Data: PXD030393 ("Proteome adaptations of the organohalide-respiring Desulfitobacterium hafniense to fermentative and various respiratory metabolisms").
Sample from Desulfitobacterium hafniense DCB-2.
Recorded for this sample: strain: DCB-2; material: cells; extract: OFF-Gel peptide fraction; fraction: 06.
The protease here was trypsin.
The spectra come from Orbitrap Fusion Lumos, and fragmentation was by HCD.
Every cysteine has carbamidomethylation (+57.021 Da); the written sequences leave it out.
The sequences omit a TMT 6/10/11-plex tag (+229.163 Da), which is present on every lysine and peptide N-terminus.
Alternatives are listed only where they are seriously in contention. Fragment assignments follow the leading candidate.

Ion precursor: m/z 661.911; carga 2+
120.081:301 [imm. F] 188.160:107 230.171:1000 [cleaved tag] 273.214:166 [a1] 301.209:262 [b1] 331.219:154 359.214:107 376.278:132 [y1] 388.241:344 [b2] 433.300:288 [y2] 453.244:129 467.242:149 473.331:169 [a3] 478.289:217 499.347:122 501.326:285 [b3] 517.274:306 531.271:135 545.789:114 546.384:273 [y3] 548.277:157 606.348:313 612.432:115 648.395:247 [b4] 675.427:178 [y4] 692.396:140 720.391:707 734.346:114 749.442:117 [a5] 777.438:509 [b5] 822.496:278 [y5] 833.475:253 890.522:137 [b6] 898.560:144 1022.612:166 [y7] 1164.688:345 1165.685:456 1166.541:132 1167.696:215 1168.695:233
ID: ASLFELGK (confidence 99%)
PTMs: only the fixed ones; Formula: C56[13C]8H105N11[15N]2O16; Explained intensity: 50%; Bond coverage: 7 of 7; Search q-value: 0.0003; Specificity: one end was not made by the enzyme; Residues the ladder does not order: none